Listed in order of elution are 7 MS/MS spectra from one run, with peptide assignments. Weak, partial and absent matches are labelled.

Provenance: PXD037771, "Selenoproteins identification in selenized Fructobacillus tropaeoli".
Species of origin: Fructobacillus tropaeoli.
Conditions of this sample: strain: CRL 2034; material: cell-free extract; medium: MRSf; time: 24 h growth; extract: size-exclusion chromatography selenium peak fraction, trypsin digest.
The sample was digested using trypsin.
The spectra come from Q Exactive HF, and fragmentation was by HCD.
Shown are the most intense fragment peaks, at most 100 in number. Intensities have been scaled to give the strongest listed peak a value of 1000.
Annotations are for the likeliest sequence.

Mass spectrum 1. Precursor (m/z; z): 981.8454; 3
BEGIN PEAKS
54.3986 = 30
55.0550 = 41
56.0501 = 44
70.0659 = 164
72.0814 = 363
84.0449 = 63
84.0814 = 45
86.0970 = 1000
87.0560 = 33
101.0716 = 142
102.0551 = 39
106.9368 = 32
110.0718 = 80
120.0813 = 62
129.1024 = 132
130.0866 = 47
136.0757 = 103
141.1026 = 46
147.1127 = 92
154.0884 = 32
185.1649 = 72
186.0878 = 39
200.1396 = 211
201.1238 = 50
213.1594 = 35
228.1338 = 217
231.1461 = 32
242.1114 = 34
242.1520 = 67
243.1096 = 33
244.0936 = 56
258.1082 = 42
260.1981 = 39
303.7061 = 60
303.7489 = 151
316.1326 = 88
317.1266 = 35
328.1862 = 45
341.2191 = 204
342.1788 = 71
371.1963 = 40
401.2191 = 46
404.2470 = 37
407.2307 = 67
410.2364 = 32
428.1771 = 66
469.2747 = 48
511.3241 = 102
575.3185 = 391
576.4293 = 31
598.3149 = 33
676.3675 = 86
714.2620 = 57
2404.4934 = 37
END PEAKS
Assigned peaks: 86.0970 (imm(L/I)) | 575.3185 (y5+) | 72.0814 (imm(V)) | 228.1338 (b2+) | 200.1396 (a2+) | 341.2191 (b3+) | 70.0659 (imm(P)) | 101.0716 (imm(Q)) | 129.1024 (y1-H2O+) | 511.3241 (y5-CH4SO+) | 147.1127 (y1+) | 316.1326 (internal-PAM[Oxidation]) | 676.3675 (y6+) | 185.1649 (internal-IV-CO) | 407.2307 (y3+) | 84.0449 (imm(E-H2O)) | 244.0936 (internal-NE) | 201.1238 (internal-LS) | 469.2747 (b4+) | 130.0866 (y1-NH3+) | 84.0814 (imm(K-NH3)) | 328.1862 (internal-IVD) | 258.1082 (internal-QE) | 102.0551 (imm(E)) | 186.0878 (internal-QG) | 260.1981 (y2+) | 213.1594 (internal-IV) | 598.3149 (b5+) | 87.0560 (a1+)
Proposed sequence: NLLQESQGAQIVDLSSINENLTPAM[Oxidation]IK picked at isotope +1 [0.90]
Theoretical neutral mass: 2941.5067 Da | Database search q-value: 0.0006 | Protein match: Arginine--tRNA ligase (argS, A0ABM9MSD0) | Taxon: Fructobacillus tropaeoli

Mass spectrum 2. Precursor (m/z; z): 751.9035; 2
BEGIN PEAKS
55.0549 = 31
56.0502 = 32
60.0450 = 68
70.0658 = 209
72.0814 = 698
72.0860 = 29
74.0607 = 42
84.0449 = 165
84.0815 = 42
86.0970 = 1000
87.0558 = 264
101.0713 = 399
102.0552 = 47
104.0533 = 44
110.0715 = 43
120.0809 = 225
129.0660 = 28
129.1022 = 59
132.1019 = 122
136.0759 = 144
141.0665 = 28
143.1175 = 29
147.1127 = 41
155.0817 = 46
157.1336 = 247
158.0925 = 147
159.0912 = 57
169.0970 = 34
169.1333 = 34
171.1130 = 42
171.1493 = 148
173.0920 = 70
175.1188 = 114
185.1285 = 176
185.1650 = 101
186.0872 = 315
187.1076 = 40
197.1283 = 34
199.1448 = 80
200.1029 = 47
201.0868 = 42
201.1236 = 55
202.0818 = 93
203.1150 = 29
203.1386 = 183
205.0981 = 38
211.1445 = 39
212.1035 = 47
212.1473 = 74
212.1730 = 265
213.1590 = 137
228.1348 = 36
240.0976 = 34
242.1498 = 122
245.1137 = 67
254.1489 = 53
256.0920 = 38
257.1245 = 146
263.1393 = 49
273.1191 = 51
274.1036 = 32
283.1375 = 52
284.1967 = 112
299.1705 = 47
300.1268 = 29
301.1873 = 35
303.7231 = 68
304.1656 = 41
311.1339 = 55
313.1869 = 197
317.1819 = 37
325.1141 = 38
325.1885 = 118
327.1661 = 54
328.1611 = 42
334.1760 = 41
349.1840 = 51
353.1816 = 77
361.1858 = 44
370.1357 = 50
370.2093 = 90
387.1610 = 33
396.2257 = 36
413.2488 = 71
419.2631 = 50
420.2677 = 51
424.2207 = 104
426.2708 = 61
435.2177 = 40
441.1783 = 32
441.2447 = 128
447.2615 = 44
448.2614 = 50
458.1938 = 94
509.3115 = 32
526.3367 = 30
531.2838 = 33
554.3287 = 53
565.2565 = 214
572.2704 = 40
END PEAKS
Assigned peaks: 86.0970 (imm(L/I)) | 72.0814 (imm(V)) | 101.0713 (imm(Q)) | 87.0558 (imm(N)) | 157.1336 (a2+) | 120.0809 (imm(F)) | 313.1869 (b3+) | 203.1386 (y2+) | 185.1285 (b2+) | 84.0449 (imm(Q-NH3)) | 257.1245 (internal-QGA) | 441.2447 (b5+) | 132.1019 (y1+) | 242.1498 (internal-GAL) | 424.2207 (b5-NH3+) | 370.2093 (b4+) | 353.1816 (b4-NH3+) | 413.2488 (a5+) | 60.0450 (imm(S)) | 554.3287 (b6+) | 273.1191 (internal-SNA) | 299.1705 (y3-H2O+) | 361.1858 (internal-GGFV) | 304.1656 (internal-GFV) | 334.1760 (internal-FVS) | 572.2704 (y6-NH3+) | 317.1819 (y3+) | 228.1348 (internal-LGG) | 387.1610 (internal-SNAN) | 526.3367 (a6+)
Proposed sequence: ALQGALGGFVSNANAL [0.99]
Theoretical neutral mass: 1501.7889 Da | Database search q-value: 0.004

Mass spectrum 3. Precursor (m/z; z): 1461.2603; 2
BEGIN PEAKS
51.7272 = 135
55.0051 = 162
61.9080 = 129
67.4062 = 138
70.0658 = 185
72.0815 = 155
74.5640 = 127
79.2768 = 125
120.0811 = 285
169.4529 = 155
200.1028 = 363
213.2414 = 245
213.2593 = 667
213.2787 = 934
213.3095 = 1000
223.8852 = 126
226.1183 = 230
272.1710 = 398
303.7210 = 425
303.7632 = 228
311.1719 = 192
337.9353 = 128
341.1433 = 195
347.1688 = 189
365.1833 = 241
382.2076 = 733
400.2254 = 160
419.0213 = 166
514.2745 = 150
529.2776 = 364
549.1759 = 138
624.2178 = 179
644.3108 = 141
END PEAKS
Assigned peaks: 272.1710 (y2+) | 200.1028 (b3+) | 120.0811 (imm(F)) | 341.1433 (internal-PQD) | 347.1688 (b4+) | 70.0658 (imm(P)) | 400.2254 (y3+) | 72.0815 (imm(V)) | 514.2745 (y4+)
Proposed sequence: GAAFVSLPQDVDDVEVTSPALPVVNQPR picked at isotope +1 [0.45]

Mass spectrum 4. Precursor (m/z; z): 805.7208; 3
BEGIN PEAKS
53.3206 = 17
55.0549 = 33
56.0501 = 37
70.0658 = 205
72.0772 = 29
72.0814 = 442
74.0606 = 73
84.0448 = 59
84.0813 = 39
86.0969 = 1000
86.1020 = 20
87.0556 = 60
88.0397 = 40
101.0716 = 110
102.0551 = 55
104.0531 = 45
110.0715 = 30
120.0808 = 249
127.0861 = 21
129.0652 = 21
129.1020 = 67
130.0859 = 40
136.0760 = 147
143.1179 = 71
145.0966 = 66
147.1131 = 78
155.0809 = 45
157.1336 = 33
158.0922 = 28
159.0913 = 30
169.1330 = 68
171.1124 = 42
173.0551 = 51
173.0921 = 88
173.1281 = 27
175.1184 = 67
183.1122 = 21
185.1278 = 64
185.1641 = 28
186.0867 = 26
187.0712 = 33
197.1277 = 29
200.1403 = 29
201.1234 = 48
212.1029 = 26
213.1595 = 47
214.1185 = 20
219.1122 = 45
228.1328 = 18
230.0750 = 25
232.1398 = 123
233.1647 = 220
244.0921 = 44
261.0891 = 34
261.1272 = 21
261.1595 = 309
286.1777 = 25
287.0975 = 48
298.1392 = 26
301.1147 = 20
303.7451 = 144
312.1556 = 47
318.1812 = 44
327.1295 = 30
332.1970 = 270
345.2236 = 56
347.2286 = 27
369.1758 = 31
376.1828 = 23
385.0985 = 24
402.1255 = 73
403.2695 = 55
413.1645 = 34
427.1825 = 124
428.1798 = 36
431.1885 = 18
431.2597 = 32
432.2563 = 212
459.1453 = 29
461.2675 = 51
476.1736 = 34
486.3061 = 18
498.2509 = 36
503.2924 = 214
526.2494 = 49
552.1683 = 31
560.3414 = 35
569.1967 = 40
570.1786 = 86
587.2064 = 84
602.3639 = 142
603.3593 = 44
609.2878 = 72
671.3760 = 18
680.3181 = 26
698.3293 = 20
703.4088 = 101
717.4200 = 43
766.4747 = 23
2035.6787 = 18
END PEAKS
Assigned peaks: 86.0969 (imm(L/I)) | 72.0814 (imm(V)) | 503.2924 (y5+) | 432.2563 (y4+) | 70.0658 (imm(P)) | 602.3639 (y6+) | 427.1825 (internal-PVDD) | 232.1398 (y2+) | 101.0716 (imm(Q)) | 703.4088 (y7+) | 173.0921 (internal-TA) | 570.1786 (b6-NH3+) | 587.2064 (b6+) | 74.0606 (imm(T)) | 402.1255 (b4+) | 143.1179 (internal-VA-CO) | 169.1330 (internal-PV-CO) | 175.1184 (y1+) | 145.0966 (internal-TA-CO) | 185.1278 (internal-AL) | 87.0556 (imm(N)) | 84.0448 (imm(Q-NH3)) | 345.2236 (y3+) | 173.0551 (b2+) | 526.2494 (internal-PVDDV) | 201.1234 (internal-VT) | 287.0975 (b3+) | 312.1556 (internal-PVD) | 155.0809 (internal-TA-H2O) | 244.0921 (internal-DQ) | 171.1124 (internal-VA) | 88.0397 (a1+) | 569.1967 (b6-H2O+) | 157.1336 (internal-AL-CO) | 187.0712 (internal-AD) | 459.1453 (b5+) | 197.1277 (internal-PV) | 158.0922 (y1-NH3+) | 173.1281 (internal-VT-CO) | 186.0867 (internal-GQ) | 286.1777 (internal-TAL) | 230.0750 (internal-ND) | 385.0985 (b4-NH3+) | 183.1122 (internal-VT-H2O) | 301.1147 (internal-DGQ)
Proposed sequence: DGNDGQPVDDVTALADQTVASLGR picked at isotope +1 [0.99]
Theoretical neutral mass: 2413.1357 Da | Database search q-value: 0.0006

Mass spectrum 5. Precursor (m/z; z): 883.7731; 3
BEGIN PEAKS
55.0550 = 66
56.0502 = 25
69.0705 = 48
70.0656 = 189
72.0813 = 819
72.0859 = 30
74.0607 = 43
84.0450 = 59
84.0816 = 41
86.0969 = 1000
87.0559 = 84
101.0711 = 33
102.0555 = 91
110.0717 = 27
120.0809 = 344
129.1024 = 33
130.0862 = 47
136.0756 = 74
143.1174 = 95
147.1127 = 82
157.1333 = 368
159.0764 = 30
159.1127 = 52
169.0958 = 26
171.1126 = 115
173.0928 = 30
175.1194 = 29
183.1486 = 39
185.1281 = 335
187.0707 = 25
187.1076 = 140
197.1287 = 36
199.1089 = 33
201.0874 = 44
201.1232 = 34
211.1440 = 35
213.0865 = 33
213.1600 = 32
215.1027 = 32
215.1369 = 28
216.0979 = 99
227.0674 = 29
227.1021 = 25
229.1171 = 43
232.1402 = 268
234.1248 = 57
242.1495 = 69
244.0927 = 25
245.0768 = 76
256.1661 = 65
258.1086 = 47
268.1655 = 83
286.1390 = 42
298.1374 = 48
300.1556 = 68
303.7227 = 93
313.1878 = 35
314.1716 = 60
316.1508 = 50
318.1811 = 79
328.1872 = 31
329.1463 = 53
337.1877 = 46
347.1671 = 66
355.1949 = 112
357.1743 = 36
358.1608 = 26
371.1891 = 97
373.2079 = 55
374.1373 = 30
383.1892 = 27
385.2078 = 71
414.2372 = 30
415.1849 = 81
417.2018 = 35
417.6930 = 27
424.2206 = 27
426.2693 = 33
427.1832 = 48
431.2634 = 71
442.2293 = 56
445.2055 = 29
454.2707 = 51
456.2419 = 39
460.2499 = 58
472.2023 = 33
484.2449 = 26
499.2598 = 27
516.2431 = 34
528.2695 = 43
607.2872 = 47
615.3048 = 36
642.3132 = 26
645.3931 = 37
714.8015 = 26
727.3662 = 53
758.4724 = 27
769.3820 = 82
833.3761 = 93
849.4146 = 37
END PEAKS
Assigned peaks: 86.0969 (imm(L/I)) | 72.0813 (imm(V)) | 157.1333 (a2+) | 120.0809 (imm(F)) | 185.1281 (b2+) | 232.1402 (y2+) | 70.0656 (imm(P)) | 187.1076 (internal-DV-CO) | 171.1126 (internal-GL) | 216.0979 (internal-TN) | 371.1891 (b4+) | 143.1174 (internal-GL-CO) | 833.3761 (y7+) | 102.0555 (imm(E)) | 87.0559 (imm(N)) | 769.3820 (y7-CH4SO+) | 415.1849 (internal-GIED) | 245.0768 (internal-ED) | 385.2078 (internal-GLDV) | 242.1495 (internal-AGL) | 300.1556 (internal-LAD) | 347.1671 (y3+) | 256.1661 (b3+) | 84.0450 (imm(E-H2O)) | 460.2499 (y4+) | 442.2293 (b5+) | 727.3662 (b8+) | 316.1508 (internal-DVT) | 298.1374 (internal-DVT-H2O) | 607.2872 (y5+) | 258.1086 (internal-ADA) | 74.0607 (imm(T)) | 229.1171 (internal-LD) | 286.1390 (internal-GLD) | 357.1743 (internal-DAGL) | 417.2018 (y7++) | 201.1232 (internal-VT) | 199.1089 (internal-PE-CO) | 215.1027 (internal-DV) | 213.1600 (internal-VI) | 328.1872 (internal-LDV) | 374.1373 (internal-PEM[Oxidation]) | 414.2372 (a5+) | 159.0764 (internal-AD-CO) | 175.1194 (y1+) | 227.0674 (internal-ED-H2O) | 499.2598 (b6+) | 424.2206 (b5-H2O+) | 358.1608 (internal-IED) | 187.0707 (internal-AD) | 244.0927 (internal-DAG) | 227.1021 (internal-PE)
Proposed sequence: ALADAGLDVIGIEDVTNFPEM[Oxidation]LDGR picked at isotope +2 [0.98]
Theoretical neutral mass: 2646.2847 Da | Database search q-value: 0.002 | Protein match: Bifunctional purine biosynthesis protein PurH (purH, A0A3F3H2U7) | Taxon: Fructobacillus tropaeoli

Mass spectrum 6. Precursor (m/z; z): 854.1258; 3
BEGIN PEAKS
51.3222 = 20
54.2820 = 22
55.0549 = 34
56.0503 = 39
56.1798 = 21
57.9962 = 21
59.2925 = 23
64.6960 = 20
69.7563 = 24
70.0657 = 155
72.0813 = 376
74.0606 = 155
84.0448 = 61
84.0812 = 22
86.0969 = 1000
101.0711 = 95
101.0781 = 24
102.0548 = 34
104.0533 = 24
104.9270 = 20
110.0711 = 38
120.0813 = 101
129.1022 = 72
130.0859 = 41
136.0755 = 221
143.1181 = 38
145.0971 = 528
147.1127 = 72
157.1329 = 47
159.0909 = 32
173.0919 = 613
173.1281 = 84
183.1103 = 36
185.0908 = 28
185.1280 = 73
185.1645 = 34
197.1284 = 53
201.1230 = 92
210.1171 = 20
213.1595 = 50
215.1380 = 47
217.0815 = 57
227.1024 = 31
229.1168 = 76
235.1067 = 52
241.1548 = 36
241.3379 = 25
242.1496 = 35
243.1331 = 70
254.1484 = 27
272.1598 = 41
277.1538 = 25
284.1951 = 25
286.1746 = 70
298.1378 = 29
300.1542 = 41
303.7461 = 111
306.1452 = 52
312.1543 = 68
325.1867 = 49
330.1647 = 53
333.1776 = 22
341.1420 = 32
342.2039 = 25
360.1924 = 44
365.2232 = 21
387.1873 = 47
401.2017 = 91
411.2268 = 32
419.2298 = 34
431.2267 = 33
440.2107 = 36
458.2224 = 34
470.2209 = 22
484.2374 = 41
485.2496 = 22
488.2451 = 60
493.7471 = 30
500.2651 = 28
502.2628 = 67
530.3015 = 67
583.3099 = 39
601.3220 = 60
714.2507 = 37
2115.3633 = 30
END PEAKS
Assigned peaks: 86.0969 (imm(L/I)) | 173.0919 (b2+) | 145.0971 (a2+) | 72.0813 (imm(V)) | 136.0755 (imm(Y)) | 70.0657 (imm(P)) | 74.0606 (y1++) | 120.0813 (imm(F)) | 201.1230 (internal-TV) | 401.2017 (b4+) | 173.1281 (internal-TV-CO) | 229.1168 (internal-LD) | 185.1280 (internal-AL) | 129.1022 (y1-H2O+) | 147.1127 (y1+) | 243.1331 (internal-LE) | 286.1746 (b3+) | 312.1543 (internal-LDT-H2O) | 530.3015 (y4+) | 84.0448 (imm(E-H2O)) | 601.3220 (b6+) | 217.0815 (internal-DT) | 330.1647 (internal-LDT) | 197.1284 (y3++) | 235.1067 (internal-AY) | 306.1452 (internal-AAY) | 213.1595 (internal-VL) | 387.1873 (internal-DTVA) | 157.1329 (internal-AL-CO) | 215.1380 (internal-LT) | 272.1598 (internal-TVA) | 300.1542 (internal-ALD) | 130.0859 (y1-NH3+) | 484.2374 (b5-H2O+) | 583.3099 (b6-H2O+) | 110.0711 (imm(H)) | 242.1496 (internal-VAA) | 102.0548 (imm(E)) | 419.2298 (internal-AAYL) | 185.1645 (internal-VL-CO) | 227.1024 (internal-PE) | 493.7471 (y8++) | 254.1484 (internal-TVA-H2O) | 342.2039 (internal-VLE) | 277.1538 (internal-YL) | 485.2496 (internal-THFV) | 84.0812 (imm(K-NH3))
Proposed sequence: TALDTVAAYLTVLELPEETHFVK [0.60]

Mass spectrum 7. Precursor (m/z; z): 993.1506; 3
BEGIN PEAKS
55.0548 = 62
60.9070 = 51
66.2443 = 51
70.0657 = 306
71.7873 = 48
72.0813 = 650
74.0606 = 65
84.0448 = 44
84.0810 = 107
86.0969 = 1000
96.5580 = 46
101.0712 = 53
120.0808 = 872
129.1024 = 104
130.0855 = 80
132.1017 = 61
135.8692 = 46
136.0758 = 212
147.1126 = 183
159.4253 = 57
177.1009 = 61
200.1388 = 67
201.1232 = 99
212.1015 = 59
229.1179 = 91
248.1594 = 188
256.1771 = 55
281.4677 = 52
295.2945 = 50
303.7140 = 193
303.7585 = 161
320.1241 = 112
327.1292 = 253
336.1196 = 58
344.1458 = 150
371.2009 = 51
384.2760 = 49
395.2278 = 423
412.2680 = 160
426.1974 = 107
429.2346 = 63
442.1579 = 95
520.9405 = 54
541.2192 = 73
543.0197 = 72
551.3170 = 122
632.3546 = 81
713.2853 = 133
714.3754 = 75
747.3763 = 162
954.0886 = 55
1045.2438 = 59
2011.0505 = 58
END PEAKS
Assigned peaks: 86.0969 (imm(L/I)) | 120.0808 (b2-NH3++) | 72.0813 (imm(V)) | 395.2278 (y3+) | 70.0657 (imm(P)) | 327.1292 (internal-DPN) | 136.0758 (imm(Y)) | 248.1594 (y2+) | 147.1126 (y1+) | 747.3763 (b7+) | 412.2680 (b4+) | 344.1458 (internal-LDD) | 551.3170 (y5+) | 320.1241 (internal-DGF) | 84.0810 (imm(K-NH3)) | 426.1974 (internal-PNDV) | 129.1024 (y1-H2O+) | 201.1232 (internal-IS) | 442.1579 (internal-DPND) | 229.1179 (internal-LD) | 632.3546 (b6+) | 130.0855 (y1-NH3+) | 714.3754 (y6+) | 74.0606 (y1++) | 429.2346 (internal-DIIS) | 212.1015 (internal-PN) | 336.1196 (internal-GYD) | 256.1771 (b2+)
Proposed sequence: RVGVGYDPNDVDGFLDDIISDYGVFTK picked at isotope +1 [0.90]
Theoretical neutral mass: 2975.4189 Da | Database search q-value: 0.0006